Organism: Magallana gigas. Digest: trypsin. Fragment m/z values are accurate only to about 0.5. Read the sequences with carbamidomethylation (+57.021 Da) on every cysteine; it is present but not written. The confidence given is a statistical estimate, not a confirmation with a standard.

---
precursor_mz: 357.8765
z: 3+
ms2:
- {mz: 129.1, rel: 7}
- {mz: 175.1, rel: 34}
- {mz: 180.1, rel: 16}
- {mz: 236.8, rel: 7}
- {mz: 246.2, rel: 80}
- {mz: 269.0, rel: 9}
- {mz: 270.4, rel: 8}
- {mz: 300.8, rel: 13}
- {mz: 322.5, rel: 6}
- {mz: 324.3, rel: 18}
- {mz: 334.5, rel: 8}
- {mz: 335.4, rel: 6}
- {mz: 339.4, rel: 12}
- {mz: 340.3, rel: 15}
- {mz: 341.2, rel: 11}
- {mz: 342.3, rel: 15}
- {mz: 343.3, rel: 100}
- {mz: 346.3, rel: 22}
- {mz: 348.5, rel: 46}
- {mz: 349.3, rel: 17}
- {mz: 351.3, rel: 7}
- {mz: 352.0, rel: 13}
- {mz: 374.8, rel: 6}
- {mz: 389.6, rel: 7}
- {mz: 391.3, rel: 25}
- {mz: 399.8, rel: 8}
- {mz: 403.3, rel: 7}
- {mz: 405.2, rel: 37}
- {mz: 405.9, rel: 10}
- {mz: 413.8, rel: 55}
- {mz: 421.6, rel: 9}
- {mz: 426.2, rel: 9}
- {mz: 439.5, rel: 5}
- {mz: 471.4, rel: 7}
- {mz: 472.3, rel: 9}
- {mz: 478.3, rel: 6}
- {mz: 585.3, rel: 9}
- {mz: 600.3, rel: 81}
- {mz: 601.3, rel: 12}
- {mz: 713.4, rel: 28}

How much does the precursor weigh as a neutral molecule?
The neutral mass is 1070.608 Da, from (m/z − 1.00728) × 3.

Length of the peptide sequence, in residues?
Number of residues: 9.

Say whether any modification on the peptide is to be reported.
No reportable modification.

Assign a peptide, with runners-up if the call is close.
KLEDNLLAR (99%)

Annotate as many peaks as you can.
y1+: 175.1
y3++: 180.1
y4++: 236.8
y2+: 246.2
b5++: 300.8
y6-H2O++ or y3-NH3+: 342.3
a3+: 343.3
y6++: 351.3
p-H2O+++: 352.0
b7++: 413.8
y4+: 472.3
b5+: 600.3
b5+ isotope: 601.3
b6+: 713.4

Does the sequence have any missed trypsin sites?
1 in total, after K1.

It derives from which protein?
Dynein beta chain, ciliary (CGI_10005381, K1PAG1), residues 3594 to 3602 (other genes whose proteins hold it: 1).